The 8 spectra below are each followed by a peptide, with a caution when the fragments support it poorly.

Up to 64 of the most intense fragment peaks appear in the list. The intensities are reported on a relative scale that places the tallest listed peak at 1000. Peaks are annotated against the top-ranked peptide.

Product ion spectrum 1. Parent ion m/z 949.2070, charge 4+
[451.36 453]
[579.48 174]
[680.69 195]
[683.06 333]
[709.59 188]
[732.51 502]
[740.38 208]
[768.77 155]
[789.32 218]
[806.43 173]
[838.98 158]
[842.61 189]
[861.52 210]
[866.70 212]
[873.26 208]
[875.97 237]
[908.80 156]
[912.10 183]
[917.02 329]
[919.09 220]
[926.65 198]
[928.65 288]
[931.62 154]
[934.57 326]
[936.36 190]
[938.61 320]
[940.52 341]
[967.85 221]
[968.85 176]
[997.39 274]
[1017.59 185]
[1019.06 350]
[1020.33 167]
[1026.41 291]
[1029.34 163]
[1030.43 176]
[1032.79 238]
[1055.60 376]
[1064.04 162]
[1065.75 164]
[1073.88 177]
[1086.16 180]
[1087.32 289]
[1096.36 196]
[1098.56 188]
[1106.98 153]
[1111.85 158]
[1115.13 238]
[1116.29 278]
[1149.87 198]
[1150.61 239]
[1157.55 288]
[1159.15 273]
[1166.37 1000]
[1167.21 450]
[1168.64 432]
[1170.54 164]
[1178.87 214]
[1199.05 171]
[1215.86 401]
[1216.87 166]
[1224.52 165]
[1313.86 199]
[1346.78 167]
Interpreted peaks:
y1 +K(+304.21): 451.36
y2 +Q: 579.48
y6: 1030.43
y17++: 1086.16
y18++ +C(+57.02): 1166.37
y19++ +V: 1215.86
y21++ +PV: 1313.86
b11++: 683.06
b12++ +V: 732.51
b17++: 1019.06
b19++ +QG: 1111.85
b9-H2O: 1150.61
Candidate sequences:
  (+304.21)-DSC(+57.02)QGDSGGPVVC(+57.02)N(+0.98)GQLQGIVSWGYGC(+57.02)AQK(+304.21) (confidence 50%)
  (+304.21)-DSC(+57.02)QGDSGGPVVC(+57.02)NGQLQGIVSWGYGC(+57.02)AQK(+304.21) selected as M+1 (confidence 20%)
The extra dalton could be deamidation or an isotope peak.
Measured neutral mass: 3792.799 Da

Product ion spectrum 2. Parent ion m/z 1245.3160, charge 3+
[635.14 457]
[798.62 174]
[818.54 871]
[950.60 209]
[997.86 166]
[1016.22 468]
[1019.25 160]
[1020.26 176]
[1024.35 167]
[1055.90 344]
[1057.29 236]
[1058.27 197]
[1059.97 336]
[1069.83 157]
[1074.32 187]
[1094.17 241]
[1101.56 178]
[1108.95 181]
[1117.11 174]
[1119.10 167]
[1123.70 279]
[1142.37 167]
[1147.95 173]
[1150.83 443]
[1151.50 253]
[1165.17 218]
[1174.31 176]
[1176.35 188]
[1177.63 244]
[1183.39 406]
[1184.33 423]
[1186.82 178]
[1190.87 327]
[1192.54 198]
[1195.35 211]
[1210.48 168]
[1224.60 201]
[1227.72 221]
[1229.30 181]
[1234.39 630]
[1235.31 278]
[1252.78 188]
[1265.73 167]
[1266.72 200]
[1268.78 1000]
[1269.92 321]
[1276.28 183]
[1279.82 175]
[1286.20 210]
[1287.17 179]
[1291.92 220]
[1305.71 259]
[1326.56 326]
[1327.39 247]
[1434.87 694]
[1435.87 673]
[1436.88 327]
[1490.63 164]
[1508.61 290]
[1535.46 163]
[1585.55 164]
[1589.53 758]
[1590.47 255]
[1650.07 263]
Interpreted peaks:
y8: 818.54
y12: 1305.71
y13 +E: 1434.87
b6: 1268.78
b6++: 635.14
b9++ +PN(+0.98)D: 798.62
b14++: 1094.17
b15++ +I: 1150.83
b17++ +EE: 1279.82
b21++: 1508.61
b24++ +LVA: 1650.07
b6 13C: 1269.92
y13 13C: 1435.87
Candidate sequences:
  (+304.21)-K(+304.21)ITAFVPN(+0.98)DGC(+57.02)LNFIEENDEVLVAGFGR (confidence 55%)
  (+304.21)-K(+304.21)ITAFVPNDGC(+57.02)LN(+0.98)FIEENDEVLVAGFGR (confidence 15%)
The peaks do not settle the modification site.
Measured neutral mass: 3732.926 Da

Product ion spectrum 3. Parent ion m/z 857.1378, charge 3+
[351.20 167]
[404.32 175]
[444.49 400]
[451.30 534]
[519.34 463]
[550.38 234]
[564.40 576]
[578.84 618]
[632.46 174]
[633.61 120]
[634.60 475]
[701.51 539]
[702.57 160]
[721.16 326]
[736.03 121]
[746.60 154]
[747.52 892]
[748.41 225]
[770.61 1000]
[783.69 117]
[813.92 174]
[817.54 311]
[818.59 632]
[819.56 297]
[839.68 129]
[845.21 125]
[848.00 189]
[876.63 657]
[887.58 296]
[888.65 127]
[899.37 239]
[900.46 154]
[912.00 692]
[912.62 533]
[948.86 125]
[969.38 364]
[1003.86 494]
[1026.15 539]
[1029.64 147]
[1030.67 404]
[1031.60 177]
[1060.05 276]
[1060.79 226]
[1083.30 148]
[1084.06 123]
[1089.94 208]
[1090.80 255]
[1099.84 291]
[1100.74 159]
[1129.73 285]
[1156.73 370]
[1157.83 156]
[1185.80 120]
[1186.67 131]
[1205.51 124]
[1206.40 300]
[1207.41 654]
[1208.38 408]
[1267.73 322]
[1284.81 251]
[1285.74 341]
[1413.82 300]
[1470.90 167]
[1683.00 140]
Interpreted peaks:
y1 +K(+304.21): 451.30
y2 +L: 564.40
y3 +H: 701.51
y3++: 351.20
y4 +W: 887.58
y4++: 444.49
y6++ +PD: 550.38
y7 +G: 1156.73
y8 +Q: 1284.81
y10++ +GV: 721.16
y11++ +V: 770.61
y13++ +PD: 876.63
y14++ +A: 912.00
y15++ +N(+0.98): 969.38
y16++ +I: 1026.15
b1 +(+304.21)-V: 404.32
b2 +D: 519.34
b3 +I: 632.46
b4 +N(+0.98): 747.52
b5 +A: 818.59
b7 +PD: 1030.67
b8 +V: 1129.73
b9 +G: 1186.67
b10 +V: 1285.74
b11 +Q: 1413.82
b12 +G: 1470.90
b12++: 736.03
b14 +PD: 1683.00
b16++ +WH: 1003.86
b17++ +L: 1060.05
b10-H2O++: 634.60
y8-NH3 or b10-H2O: 1267.73
y3 13C: 702.57
b4 13C: 748.41
b5 13C: 819.56
y4 13C: 888.65
b7 13C: 1031.60
y7 13C: 1157.83
Candidate sequences:
  (+304.21)-VDIN(+0.98)APDVGVQGPDWHLK(+304.21) (confidence 95%)
Elemental formula: C104[13C]14H183N25[15N]4O34
Calculated monoisotopic mass: 2568.3833 Da
Precursor mass error: +3.2 ppm
Species: Homo sapiens
Measured neutral mass: 2568.392 Da

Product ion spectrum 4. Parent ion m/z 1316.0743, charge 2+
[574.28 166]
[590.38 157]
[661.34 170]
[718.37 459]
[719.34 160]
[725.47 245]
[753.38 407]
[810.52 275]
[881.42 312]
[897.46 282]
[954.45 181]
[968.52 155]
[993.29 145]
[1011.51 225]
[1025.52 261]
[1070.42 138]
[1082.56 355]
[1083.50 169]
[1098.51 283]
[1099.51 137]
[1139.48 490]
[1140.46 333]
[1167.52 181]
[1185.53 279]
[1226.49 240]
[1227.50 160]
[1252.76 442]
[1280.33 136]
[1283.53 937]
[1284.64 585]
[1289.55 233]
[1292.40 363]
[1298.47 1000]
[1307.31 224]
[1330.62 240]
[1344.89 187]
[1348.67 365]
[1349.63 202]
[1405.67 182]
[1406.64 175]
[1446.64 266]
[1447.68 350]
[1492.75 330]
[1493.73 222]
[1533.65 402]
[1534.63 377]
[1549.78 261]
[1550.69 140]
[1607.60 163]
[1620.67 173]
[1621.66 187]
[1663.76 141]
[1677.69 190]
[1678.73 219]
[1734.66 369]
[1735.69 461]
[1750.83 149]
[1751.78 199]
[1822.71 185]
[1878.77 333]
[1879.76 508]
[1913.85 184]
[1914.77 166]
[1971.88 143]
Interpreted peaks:
y8: 574.28
y9 +S: 661.34
y10 +G: 718.37
y11 +Y: 881.42
y12 +S: 968.52
y13 +G: 1025.52
y14 +G: 1082.56
y15 +G: 1139.48
y16 +S: 1226.49
y17 +G: 1283.53
y18 +Y: 1446.64
y19 +S: 1533.65
y20 +S: 1620.67
y21 +G: 1677.69
y22 +G: 1734.66
y24 +GS: 1878.77
b5: 590.38
b6 +Y: 753.38
b7 +G: 810.52
b8 +S: 897.46
b9 +G: 954.45
b10 +G: 1011.51
b11 +S: 1098.51
b12 +S: 1185.53
b13 +Y: 1348.67
b14 +G: 1405.67
b15 +S: 1492.75
b16 +G: 1549.78
b18 +GG: 1663.76
b19 +S: 1750.83
b20 +Y: 1913.85
b12-H2O: 1167.52
b13-H2O: 1330.62
a6: 725.47
p-H2O++: 1307.31
y10 13C: 719.34
y14 13C: 1083.50
b11 13C: 1099.51
y15 13C: 1140.46
y16 13C: 1227.50
y17 13C: 1284.64
b13 13C: 1349.63
b14 13C: 1406.64
b15 13C: 1493.73
y19 13C: 1534.63
b16 13C: 1550.69
y20 13C: 1621.66
y21 13C: 1678.73
y22 13C: 1735.69
b19 13C: 1751.78
b20 13C: 1914.77
Candidate sequences:
  (+304.21)-GGGGGYGSGGSSYGSGGGSYGSGGGGGGGR (confidence 99%)
Elemental formula: C99[13C]7H156N34[15N]2O43
Calculated monoisotopic mass: 2630.1303 Da
Precursor mass error: +1.4 ppm
Species: Homo sapiens
Measured neutral mass: 2630.134 Da
Specificity: one end was not made by the enzyme

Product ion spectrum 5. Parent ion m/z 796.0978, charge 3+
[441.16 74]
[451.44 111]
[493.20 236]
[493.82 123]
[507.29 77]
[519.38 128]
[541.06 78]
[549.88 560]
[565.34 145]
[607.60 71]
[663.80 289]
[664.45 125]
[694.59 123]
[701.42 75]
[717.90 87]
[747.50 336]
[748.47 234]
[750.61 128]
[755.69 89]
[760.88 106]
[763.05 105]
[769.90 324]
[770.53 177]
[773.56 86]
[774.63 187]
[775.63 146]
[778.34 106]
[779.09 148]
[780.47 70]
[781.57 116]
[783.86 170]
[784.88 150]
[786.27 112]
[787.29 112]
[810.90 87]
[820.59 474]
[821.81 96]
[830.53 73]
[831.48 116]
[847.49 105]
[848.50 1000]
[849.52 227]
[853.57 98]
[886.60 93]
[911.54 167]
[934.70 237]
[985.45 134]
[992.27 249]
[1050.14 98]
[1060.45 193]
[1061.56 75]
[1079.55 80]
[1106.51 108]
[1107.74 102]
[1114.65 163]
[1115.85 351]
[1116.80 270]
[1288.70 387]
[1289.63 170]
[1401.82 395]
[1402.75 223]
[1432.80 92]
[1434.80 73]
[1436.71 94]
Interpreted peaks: no assignments
Candidate sequences: no reliable match
Measured neutral mass: 2385.272 Da

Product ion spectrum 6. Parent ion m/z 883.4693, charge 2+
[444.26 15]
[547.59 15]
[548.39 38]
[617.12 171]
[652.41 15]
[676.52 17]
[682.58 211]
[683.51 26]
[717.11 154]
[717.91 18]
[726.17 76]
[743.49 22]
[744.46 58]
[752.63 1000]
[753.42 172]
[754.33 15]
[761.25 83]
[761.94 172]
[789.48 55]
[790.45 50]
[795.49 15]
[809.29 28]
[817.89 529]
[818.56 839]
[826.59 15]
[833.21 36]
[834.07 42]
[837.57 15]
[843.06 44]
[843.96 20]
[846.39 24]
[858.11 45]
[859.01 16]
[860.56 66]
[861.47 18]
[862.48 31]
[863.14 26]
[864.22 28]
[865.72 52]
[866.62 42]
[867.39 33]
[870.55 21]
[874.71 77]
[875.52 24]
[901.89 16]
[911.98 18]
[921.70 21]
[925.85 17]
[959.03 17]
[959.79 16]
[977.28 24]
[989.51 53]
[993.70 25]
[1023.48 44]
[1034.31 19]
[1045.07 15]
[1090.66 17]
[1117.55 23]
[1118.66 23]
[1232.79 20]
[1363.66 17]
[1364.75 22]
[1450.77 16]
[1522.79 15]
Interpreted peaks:
y9: 977.28
b4: 789.48
b5 +A: 860.56
b6 +E: 989.51
b7 +Q: 1117.55
a4: 761.25
p-H2O++: 874.71
b5 13C: 861.47
Candidate sequences:
  (+304.21)-EIEIAEQDMSALI (confidence 90%)
Elemental formula: C70[13C]7H129N15[15N]2O27S
Calculated monoisotopic mass: 1764.9140 Da
Precursor mass error: +5.7 ppm
Species: Homo sapiens
Measured neutral mass: 1764.924 Da
Specificity: one end was not made by the enzyme

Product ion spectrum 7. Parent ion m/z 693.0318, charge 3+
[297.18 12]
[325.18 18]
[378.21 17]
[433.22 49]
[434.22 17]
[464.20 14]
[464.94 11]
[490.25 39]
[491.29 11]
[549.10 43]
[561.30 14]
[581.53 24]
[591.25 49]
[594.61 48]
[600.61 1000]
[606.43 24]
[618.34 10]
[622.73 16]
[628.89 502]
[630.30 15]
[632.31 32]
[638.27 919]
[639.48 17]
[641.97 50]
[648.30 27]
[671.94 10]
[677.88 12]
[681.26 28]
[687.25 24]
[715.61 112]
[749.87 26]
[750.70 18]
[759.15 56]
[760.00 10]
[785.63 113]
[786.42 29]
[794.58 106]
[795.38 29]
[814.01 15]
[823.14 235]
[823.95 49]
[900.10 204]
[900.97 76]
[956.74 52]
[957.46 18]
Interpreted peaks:
y4: 433.22
y5 +G: 490.25
y7 +SA: 648.30
b8++: 606.43
b9++ +A: 641.97
b10++ +F: 715.61
b11++ +S: 759.15
b12++ +A: 794.58
b13++ +G: 823.14
b15++ +PG: 900.10
b15+++: 600.61
b16++ +L: 956.74
b16+++: 638.27
b11-H2O++: 749.87
b12-H2O++: 785.63
p-H2O+++: 687.25
y4 13C: 434.22
y5 13C: 491.29
Candidate sequences:
  (+304.21)-SLLHGDFHAFSAGPGLF (confidence 99%)
Elemental formula: C92[13C]7H142N22[15N]2O25
Calculated monoisotopic mass: 2076.0754 Da
Precursor mass error: -0.9 ppm
Species: Homo sapiens
Measured neutral mass: 2076.074 Da
Specificity: one end was not made by the enzyme

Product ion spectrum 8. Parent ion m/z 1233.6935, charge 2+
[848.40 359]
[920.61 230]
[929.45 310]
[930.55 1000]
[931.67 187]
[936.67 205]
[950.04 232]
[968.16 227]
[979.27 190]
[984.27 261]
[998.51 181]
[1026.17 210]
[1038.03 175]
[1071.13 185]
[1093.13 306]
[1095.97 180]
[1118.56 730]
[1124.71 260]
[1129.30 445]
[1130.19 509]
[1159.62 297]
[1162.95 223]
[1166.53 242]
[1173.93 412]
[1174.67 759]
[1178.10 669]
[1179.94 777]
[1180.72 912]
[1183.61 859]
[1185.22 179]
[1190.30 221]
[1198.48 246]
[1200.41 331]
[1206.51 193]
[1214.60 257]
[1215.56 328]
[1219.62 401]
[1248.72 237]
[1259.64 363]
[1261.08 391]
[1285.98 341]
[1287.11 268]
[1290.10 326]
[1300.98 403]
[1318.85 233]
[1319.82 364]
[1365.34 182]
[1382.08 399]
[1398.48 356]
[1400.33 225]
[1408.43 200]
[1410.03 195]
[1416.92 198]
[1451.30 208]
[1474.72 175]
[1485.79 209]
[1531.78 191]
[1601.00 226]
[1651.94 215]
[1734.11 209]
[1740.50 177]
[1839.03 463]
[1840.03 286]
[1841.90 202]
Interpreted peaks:
y5: 920.61
y8 +AEV: 1219.62
y11 +QAI: 1531.78
y13 +DS: 1734.11
y16++ +VQN: 1038.03
b5: 848.40
b10: 1318.85
y12-H2O: 1601.00
Candidate sequences:
  (+304.21)-SVQNDSQAIAEVLN(+0.98)QLK(+304.21) (confidence 20%)
  (+304.21)-SVQNDSQAIAEVLNQ(+0.98)LK(+304.21) (confidence 10%)
The peaks do not settle the modification site.
Measured neutral mass: 2465.372 Da

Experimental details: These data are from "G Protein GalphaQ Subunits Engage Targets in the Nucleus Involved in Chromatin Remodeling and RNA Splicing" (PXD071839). The sample was taken from Homo sapiens. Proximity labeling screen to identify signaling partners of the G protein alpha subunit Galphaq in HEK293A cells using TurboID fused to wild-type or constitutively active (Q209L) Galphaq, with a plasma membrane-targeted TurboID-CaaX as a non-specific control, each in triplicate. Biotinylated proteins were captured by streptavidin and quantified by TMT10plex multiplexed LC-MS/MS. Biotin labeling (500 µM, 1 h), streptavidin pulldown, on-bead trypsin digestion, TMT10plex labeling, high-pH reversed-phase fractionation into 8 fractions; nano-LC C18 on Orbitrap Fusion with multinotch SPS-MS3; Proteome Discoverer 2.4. Sample details: strain: HEK293A; material: cells; extract: streptavidin pulldown of biotinylated proteins; multiplexed conditions: Galphaq(Q209L)-TurboID, Galphaq(wild type)-TurboID, TurboID-CaaX control. Digestion enzyme: trypsin. Recorded with CID fragmentation (instrument: Orbitrap Fusion). Fragments were measured at unit resolution, so match them within 0.5 m/z.